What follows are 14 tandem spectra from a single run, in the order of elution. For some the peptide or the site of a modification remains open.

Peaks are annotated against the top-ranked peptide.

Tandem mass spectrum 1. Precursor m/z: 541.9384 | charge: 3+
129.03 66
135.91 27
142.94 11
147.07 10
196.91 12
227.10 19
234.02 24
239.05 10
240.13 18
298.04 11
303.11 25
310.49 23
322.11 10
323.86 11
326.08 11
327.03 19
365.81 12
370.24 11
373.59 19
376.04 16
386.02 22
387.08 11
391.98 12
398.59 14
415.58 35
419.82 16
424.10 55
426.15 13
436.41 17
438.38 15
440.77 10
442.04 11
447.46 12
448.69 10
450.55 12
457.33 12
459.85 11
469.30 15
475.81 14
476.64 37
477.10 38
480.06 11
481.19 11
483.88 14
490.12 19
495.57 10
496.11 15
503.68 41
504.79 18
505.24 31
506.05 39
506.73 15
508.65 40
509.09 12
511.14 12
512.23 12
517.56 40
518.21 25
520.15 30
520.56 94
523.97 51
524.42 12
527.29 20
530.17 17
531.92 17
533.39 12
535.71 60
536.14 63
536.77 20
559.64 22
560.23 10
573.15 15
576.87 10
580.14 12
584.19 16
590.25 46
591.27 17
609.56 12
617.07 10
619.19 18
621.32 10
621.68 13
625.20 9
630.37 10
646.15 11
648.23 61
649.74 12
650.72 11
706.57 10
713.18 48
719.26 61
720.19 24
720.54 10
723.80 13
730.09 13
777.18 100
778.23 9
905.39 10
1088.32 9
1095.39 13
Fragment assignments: y1 at 147.07 | y2 at 234.02 | y4 at 376.04 | y5 at 477.10 | y6 at 590.25 | y7 at 719.26 | y8++ at 424.10 | y10++ at 523.97 | y11++ at 559.64 | b4 at 506.05 | b6 at 648.23 | b7 at 777.18 | b8 at 905.39 | b9++ at 517.56 | y1-H2O at 129.03 | b9-H2O++ at 508.65 | prec-H2O+++ at 536.14 | y6 iso1 at 591.27 | y7 iso1 at 720.19 | b7 iso1 at 778.23
Interpretation: SM[Oxidation]RDAAEKEITAASK - 0.99
Protein: DUF2059 domain-containing protein (H16_A0790, Q0KDI4)
Residues: 173-187
Protein's organism: Cupriavidus necator

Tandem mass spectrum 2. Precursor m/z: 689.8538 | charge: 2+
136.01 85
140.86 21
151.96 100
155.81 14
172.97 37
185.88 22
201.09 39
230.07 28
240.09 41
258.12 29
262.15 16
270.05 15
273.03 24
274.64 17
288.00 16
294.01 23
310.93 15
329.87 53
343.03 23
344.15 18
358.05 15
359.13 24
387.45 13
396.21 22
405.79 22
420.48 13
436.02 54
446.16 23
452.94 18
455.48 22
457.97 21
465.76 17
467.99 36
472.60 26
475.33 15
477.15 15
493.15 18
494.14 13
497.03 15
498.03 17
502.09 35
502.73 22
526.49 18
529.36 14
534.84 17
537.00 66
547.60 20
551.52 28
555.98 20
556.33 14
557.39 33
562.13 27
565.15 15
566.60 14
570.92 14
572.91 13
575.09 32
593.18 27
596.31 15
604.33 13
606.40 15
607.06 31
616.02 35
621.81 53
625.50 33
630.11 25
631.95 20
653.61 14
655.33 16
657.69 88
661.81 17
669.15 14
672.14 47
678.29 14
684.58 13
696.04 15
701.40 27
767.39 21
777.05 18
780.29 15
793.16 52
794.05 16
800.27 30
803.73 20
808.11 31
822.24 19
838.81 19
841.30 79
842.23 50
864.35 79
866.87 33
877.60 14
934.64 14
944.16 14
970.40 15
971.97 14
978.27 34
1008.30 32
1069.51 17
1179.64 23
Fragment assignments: y5 at 678.29 | y7 at 822.24 | y9 at 1008.30 | b2 at 201.09 | b3 at 258.12 | b6 at 557.39 | b8 at 701.40 | b9 at 800.27 | b3-H2O at 240.09 | b7-H2O at 596.31 | a2 at 172.97 | a3 at 230.07
Interpretation: SLGIADGSVEKM[Oxidation]R - 0.55; else TRTRWLENM[Oxidation]R - 0.20; else another sequence or form - 0.25

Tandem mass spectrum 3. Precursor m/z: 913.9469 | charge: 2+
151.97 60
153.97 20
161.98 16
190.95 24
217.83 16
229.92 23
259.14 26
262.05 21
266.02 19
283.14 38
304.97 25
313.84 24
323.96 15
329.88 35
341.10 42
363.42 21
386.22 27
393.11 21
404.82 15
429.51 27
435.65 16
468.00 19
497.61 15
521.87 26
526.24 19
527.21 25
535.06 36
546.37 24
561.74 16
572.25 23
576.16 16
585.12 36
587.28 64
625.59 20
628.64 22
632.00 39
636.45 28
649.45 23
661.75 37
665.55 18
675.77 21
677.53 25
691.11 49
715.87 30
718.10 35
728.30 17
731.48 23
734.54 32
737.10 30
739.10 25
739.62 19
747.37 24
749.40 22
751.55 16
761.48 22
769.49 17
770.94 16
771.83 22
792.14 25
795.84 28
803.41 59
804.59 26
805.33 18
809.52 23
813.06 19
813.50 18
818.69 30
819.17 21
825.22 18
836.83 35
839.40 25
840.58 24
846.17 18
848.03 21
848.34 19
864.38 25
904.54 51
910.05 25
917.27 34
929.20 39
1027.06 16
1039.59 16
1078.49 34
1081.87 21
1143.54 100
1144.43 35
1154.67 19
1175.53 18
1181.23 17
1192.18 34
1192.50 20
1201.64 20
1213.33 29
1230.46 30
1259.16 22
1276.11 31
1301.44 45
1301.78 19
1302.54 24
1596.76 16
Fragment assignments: y2 at 262.05 | y5 at 587.28 | y8 at 917.27 | y10 at 1143.54 | y10++ at 572.25 | y11 at 1230.46 | y12 at 1301.44 | b3 at 341.10 | b5 at 526.24 | b3-NH3 at 323.96 | prec-H2O++ at 904.54 | y10 iso1 at 1144.43
Interpretation: PNENAASPESQDLVISR - 0.90
Protein: Polyketide cyclase (H16_B0857, Q0K2X5)
Residues: 2-18
Protein's organism: Cupriavidus necator

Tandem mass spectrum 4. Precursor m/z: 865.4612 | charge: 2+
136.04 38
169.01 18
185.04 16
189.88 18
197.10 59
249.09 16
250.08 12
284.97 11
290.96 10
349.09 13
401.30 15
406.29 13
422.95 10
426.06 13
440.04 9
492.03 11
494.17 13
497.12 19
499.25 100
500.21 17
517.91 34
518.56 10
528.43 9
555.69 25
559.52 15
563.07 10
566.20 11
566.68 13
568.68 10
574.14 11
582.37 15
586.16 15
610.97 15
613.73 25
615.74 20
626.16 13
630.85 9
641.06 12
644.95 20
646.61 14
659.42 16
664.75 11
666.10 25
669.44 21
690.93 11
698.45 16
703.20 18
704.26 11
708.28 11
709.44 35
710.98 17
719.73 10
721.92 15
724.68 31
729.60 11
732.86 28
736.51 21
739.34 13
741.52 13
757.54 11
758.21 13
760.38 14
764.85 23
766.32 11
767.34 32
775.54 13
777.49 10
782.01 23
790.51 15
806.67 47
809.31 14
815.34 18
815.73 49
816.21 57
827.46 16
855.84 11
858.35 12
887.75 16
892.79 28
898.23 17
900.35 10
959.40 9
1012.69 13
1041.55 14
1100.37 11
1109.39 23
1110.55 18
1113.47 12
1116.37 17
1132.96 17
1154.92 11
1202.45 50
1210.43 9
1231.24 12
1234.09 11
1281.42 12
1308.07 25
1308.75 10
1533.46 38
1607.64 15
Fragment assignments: y5 at 499.25 | y10 at 1012.69 | y11 at 1109.39 | y12 at 1210.43 | y15 at 1533.46 | y15++ at 767.34 | y16++ at 816.21 | b2 at 197.10 | b8 at 815.34 | b11 at 1116.37 | a2 at 169.01 | y5 iso1 at 500.21 | y11 iso1 at 1110.55
Interpretation: VPPEPTPPTVTDPGLGR - 0.98
Protein: Lipoprotein (E6A55_17565, A0AAE6DHC3)
Residues: 34-50
Protein's organism: Cupriavidus necator

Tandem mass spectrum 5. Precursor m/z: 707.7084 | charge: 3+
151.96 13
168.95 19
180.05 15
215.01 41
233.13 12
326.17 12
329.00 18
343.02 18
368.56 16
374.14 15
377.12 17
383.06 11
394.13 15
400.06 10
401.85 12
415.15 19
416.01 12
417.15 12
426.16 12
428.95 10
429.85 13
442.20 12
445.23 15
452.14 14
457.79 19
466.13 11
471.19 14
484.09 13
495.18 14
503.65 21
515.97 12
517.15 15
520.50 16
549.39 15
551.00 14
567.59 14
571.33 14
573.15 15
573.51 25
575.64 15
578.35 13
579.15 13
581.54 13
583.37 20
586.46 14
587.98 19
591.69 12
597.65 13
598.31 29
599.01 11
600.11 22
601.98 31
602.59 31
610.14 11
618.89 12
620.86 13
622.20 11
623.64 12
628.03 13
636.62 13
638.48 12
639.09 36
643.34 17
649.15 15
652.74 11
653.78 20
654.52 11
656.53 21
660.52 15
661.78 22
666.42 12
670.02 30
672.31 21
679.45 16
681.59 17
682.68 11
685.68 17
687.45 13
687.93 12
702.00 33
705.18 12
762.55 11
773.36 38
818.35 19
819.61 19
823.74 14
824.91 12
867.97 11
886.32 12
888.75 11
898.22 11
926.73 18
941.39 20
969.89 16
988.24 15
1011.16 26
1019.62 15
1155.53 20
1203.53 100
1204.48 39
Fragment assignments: y3 at 377.12 | y6 at 705.18 | y7 at 818.35 | y9 at 1019.62 | y11 at 1203.53 | y11++ at 601.98 | y15++ at 773.36 | y16++ at 823.74 | b2 at 215.01 | b19++ at 988.24 | prec-H2O+++ at 702.00 | y11 iso1 at 1204.48
Interpretation: TLLM[Oxidation]TADGVPSNSIKVTTEK - 0.99
Protein: BON domain-containing protein (H16_A3577, Q0K5T6)
Residues: 157-176
Protein's organism: Cupriavidus necator

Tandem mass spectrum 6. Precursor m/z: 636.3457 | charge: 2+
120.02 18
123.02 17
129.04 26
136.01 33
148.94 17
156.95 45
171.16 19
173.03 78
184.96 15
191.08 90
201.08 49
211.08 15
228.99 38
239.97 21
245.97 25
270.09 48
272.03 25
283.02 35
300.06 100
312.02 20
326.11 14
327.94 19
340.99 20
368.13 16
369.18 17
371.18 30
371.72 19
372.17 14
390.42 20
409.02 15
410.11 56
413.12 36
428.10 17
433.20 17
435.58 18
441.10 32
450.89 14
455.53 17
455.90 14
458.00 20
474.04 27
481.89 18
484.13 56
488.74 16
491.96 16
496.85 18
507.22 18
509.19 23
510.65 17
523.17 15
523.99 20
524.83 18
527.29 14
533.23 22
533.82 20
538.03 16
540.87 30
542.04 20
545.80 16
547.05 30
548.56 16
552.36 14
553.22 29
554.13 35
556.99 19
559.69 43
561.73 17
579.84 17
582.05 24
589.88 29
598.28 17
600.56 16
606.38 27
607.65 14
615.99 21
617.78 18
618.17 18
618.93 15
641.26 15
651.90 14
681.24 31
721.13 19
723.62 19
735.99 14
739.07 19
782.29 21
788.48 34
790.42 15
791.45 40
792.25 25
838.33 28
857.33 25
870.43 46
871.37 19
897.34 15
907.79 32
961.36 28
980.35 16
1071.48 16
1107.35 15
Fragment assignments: y2 at 191.08 | y9 at 788.48 | b2 at 184.96 | b3 at 300.06 | b4 at 413.12 | b5 at 484.13 | a2 at 156.95 | a3 at 272.03 | a6 at 553.22
Interpretation: AIDLAPATGTVATA - 0.90
Protein: NADH-quinone oxidoreductase (nuoG, Q0KCS4)
Residues: 775-788
Protein's organism: Cupriavidus necator

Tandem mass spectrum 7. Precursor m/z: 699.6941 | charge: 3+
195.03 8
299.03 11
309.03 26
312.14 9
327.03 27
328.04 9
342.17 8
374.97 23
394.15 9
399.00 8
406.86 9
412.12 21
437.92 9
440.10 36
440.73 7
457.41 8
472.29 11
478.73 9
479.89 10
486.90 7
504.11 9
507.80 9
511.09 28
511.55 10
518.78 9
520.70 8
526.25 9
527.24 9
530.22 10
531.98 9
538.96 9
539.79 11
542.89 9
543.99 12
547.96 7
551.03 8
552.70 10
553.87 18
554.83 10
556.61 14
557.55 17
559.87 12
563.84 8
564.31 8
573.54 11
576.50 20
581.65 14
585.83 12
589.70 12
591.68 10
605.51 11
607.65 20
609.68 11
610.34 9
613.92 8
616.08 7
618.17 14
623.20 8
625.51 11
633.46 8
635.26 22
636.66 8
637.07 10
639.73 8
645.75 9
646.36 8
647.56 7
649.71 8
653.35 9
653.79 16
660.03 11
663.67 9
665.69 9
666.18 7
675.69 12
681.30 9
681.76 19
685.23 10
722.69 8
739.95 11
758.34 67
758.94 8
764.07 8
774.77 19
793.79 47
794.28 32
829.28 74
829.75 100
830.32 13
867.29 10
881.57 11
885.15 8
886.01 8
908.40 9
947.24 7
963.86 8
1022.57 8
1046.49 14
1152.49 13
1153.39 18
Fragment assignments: y6 at 616.08 | y8 at 829.28 | y13++ at 665.69 | y15++ at 758.34 | y16++ at 793.79 | y17++ at 829.75 | b4 at 327.03 | b5 at 440.10 | b6 at 511.09 | b12++ at 542.89 | b4-H2O or y6++ at 309.03 | y4-H2O or a5 at 412.12
Interpretation: [Gln->pyro-Glu]-QASGLAANASETALRGGEVVGR - 0.90

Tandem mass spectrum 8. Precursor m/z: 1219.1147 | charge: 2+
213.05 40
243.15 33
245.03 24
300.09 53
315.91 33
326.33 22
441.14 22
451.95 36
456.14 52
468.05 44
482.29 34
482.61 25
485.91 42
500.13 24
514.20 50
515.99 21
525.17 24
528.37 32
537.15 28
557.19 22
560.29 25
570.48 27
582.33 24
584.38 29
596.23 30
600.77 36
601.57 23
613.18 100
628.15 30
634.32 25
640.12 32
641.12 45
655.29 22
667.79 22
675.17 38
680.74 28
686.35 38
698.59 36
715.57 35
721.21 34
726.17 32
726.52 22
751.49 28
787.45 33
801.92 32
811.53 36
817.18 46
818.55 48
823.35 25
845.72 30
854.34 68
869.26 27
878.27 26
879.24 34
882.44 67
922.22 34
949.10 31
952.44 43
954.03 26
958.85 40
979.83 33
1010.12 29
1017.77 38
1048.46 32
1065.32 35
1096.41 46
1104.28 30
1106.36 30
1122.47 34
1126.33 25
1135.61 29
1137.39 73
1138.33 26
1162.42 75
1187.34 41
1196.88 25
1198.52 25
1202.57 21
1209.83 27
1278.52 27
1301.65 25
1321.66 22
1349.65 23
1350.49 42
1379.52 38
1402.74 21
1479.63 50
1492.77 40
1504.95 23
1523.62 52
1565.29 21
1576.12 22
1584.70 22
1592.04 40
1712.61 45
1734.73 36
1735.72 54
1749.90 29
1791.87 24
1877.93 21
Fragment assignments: y9 at 817.18 | y23++ at 1048.46 | b2 at 213.05 | b5 at 514.20 | b6 at 613.18 | b7 at 726.17 | b8 at 854.34 | b11 at 1135.61 | b13 at 1321.66 | b15 at 1492.77 | b18 at 1734.73 | b19 at 1791.87 | y6-H2O at 557.19 | prec-H2O++ at 1209.83
Interpretation: VLEGDVLKPLAGEGNGANGALGADEA - 0.90
Protein: Exodeoxyribonuclease 7 small subunit (xseB, Q0K858)
Residues: 77-102
Protein's organism: Cupriavidus necator

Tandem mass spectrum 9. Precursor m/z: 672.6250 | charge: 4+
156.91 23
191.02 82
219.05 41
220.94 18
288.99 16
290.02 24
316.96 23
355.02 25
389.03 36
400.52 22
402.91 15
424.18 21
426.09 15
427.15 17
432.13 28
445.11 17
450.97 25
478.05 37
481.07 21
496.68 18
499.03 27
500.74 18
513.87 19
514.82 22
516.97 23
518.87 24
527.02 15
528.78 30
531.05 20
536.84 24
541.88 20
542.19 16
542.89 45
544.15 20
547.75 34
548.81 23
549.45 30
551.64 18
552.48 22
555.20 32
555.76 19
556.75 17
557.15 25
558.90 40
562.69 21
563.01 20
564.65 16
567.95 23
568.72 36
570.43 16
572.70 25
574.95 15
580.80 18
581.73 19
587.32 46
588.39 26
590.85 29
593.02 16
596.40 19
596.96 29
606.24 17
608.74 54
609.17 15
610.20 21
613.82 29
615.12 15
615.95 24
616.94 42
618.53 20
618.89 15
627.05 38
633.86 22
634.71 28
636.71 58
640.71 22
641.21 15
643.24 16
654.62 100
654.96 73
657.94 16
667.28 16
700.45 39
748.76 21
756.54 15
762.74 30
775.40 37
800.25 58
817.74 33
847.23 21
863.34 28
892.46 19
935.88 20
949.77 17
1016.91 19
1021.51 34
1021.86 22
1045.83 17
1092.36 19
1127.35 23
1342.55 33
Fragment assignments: y5 at 587.32 | y6 at 700.45 | y12 at 1342.55 | y19++ at 1021.51 | b2 at 219.05 | b3 at 290.02 | b6-H2O at 557.15 | a2 at 191.02 | b13++ or b19+++ at 609.17 | y14++ or y23+++ at 800.25 | y7 or b18++ at 863.34
Interpretation: FAAIGDAGTTAIKKPAPDVYLAVLER - 0.99
Protein: Protein CbbY, chromosomal (cbbYC, P40119)
Residues: 142-167
Protein's organism: Cupriavidus necator

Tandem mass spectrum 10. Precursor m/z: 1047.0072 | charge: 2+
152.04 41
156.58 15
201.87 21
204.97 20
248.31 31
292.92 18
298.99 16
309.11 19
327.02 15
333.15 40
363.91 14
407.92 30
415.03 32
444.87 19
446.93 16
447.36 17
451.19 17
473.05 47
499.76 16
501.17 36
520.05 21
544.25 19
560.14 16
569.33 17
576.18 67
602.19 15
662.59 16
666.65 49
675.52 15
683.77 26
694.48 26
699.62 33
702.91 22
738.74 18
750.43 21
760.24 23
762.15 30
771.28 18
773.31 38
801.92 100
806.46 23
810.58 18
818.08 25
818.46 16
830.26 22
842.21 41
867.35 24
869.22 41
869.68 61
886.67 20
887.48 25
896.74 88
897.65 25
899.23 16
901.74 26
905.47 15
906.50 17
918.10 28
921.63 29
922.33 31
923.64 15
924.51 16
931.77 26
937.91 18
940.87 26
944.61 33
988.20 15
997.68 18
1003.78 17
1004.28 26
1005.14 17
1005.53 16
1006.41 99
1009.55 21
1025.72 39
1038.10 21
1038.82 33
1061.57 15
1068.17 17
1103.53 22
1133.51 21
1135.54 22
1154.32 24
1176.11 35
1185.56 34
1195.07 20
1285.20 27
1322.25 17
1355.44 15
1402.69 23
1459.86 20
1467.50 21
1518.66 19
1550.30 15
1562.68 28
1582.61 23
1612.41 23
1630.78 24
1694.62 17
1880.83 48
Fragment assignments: y3 at 333.15 | y4 at 447.36 | y5 at 576.18 | y6 at 675.52 | y7 at 762.15 | y9 at 1004.28 | y10 at 1103.53 | y15 at 1694.62 | y16++ at 896.74 | prec-H2O++ at 1038.10 | prec-NH3++ at 1038.82 | y9 iso1 at 1005.14
Interpretation: TLSPLDM[Oxidation]DTVLESVENTGR - 0.90
Protein: Acetoin:2,6-dichlorophenolindophenol oxidoreductase subunit beta (acoB, P27746)
Residues: 247-265
Protein's organism: Cupriavidus necator

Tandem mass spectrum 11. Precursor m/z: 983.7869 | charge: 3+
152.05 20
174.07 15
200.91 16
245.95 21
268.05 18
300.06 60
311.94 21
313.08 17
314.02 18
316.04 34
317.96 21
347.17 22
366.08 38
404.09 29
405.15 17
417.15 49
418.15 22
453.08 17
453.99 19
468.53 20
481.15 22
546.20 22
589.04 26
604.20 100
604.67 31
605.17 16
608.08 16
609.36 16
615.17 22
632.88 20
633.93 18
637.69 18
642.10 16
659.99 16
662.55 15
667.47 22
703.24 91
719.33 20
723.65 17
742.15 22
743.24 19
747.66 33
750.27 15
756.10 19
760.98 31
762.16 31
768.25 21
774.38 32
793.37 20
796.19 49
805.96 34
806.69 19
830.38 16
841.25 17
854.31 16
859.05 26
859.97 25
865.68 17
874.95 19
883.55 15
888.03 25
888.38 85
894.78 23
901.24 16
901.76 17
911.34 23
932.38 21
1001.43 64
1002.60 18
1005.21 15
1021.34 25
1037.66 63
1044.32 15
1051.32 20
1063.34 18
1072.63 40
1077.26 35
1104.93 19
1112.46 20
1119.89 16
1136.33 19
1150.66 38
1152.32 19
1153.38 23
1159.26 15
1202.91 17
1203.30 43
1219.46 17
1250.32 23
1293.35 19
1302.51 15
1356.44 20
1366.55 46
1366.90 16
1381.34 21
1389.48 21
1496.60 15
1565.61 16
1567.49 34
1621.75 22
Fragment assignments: y2 at 245.95 | y3 at 347.17 | y3++ at 174.07 | y4 at 404.09 | y6 at 604.20 | y7 at 703.24 | y8 at 774.38 | y9 at 888.38 | y10 at 1001.43 | y11 at 1072.63 | y12 at 1219.46 | y13 at 1366.55 | y14++ at 747.66 | y20++ at 1077.26 | y21++ at 1150.66 | y25++ at 1381.34 | b3 at 317.96 | b4 at 481.15 | b7 at 796.19 | b15++ at 865.68 | b24++ at 1302.51 | b3-H2O at 300.06 | b13-H2O++ at 719.33 | a4 at 453.08 | a7 at 768.25 | a12 at 1356.44 | y15 or b14-H2O at 1565.61 | y10 iso1 at 1002.60
Interpretation: TSEYPAFPTDM[Oxidation]QAQFM[Oxidation]ALNAVAEGTAR - 0.99
Protein: UDP-N-acetylglucosamine 1-carboxyvinyltransferase (murA, Q0K685)
Residues: 295-321
Protein's organism: Cupriavidus necator

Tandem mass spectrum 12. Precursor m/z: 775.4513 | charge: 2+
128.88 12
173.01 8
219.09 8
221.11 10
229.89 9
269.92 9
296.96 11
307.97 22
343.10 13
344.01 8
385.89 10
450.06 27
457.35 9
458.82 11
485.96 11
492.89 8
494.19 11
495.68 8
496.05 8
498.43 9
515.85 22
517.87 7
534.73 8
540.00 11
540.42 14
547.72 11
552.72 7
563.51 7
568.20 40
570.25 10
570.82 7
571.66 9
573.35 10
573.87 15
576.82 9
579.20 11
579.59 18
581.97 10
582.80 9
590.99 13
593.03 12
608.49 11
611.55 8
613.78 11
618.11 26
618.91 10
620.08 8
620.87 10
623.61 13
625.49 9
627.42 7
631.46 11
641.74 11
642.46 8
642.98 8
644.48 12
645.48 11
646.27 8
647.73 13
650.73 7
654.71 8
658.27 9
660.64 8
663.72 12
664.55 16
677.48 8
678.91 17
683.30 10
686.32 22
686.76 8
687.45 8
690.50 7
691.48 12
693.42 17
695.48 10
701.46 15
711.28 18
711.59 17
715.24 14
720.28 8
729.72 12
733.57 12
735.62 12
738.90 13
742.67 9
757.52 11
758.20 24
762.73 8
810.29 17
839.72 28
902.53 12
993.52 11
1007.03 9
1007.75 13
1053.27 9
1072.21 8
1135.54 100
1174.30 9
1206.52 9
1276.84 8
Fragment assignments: y3 at 343.10 | y7 at 711.28 | y8 at 810.29 | y11 at 1135.54 | y11++ at 568.20 | y12 at 1206.52 | b5-H2O at 494.19
Interpretation: ELTAPLDVAALLPAR - 0.99
Protein: carbonic anhydrase (caa, Q0JYI9)
Residues: 174-188
Protein's organism: Cupriavidus necator

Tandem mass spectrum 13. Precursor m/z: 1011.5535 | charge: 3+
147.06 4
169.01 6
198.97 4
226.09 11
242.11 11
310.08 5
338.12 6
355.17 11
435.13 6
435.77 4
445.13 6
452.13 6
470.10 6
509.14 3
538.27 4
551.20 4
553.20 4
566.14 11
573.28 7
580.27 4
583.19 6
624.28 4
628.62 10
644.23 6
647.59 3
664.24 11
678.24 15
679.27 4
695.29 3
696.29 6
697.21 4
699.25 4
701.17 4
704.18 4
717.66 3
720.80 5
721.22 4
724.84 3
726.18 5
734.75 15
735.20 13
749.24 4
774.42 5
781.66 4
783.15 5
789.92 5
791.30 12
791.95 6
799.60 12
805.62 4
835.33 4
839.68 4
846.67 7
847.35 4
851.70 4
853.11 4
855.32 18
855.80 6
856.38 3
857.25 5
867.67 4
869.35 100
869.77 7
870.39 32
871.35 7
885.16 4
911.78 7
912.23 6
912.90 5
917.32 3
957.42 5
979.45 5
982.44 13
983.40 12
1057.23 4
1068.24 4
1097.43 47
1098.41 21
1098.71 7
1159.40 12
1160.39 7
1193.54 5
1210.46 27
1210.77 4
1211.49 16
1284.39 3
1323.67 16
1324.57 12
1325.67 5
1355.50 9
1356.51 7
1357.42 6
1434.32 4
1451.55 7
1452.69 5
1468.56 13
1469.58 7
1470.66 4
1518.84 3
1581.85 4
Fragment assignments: y1 at 147.06 | y4 at 445.13 | y5 at 573.28 | y6 at 644.23 | y8 at 869.35 | y8++ at 435.13 | y9 at 982.44 | y10 at 1097.43 | y11 at 1210.46 | y12 at 1323.67 | b11 at 1159.40 | b12++ at 628.62 | b13 at 1355.50 | b13++ at 678.24 | b14 at 1468.56 | b14++ at 734.75 | b15++ at 791.30 | b16++ at 855.32 | y11-NH3 at 1193.54 | b4-H2O at 338.12 | y10 iso1 at 1098.41 | b11 iso1 at 1160.39 | y12 iso1 at 1324.57 | b13 iso1 at 1356.51 | b14 iso1 at 1469.58
Interpretation: IANGDM[Oxidation]LGKDQPVILQLLDLPQAQQAVK - 0.99
Protein: Malate dehydrogenase (mdh, Q0K8F5)
Residues: 25-52
Protein's organism: Cupriavidus necator

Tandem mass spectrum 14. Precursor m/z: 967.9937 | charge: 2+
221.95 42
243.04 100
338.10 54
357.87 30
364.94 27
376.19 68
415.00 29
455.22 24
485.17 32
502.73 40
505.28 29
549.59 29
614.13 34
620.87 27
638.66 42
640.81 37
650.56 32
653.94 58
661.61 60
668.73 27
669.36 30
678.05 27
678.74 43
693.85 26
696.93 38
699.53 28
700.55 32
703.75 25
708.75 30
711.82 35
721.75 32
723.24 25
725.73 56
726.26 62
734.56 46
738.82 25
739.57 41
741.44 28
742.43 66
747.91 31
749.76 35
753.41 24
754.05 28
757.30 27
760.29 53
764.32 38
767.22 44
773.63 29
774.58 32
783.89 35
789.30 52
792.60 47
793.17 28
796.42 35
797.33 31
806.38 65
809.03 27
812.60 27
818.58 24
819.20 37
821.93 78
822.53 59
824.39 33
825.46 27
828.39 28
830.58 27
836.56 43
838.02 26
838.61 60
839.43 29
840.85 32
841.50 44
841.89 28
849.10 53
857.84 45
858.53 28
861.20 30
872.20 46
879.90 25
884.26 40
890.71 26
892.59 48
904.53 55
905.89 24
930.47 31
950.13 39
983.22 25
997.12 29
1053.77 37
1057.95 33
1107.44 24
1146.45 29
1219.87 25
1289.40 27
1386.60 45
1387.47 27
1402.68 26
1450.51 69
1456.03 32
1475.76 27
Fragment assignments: y4 at 376.19 | y11 at 1107.44 | y14 at 1450.51 | b2 at 243.04 | b4 at 485.17 | b7 at 828.39 | b3-H2O at 338.10
Interpretation: ELLEPM[Oxidation]VADLFDAVATGK - 0.90
Protein: Quinone oxidoreductase (H16_A0933, Q0KD42)
Residues: 273-290
Protein's organism: Cupriavidus necator

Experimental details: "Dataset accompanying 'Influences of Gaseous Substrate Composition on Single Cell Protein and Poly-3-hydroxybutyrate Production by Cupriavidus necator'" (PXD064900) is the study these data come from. Sample source (organism): Cupriavidus necator H16. Conditions of this sample: strain: H16 (ATCC 17699); material: cell pellet; medium: defined minimal medium DSM 55 modified. Peptides were generated by digestion with trypsin. Spectrometer: Orbitrap Fusion Lumos. Fragment tolerance: 0.5 m/z.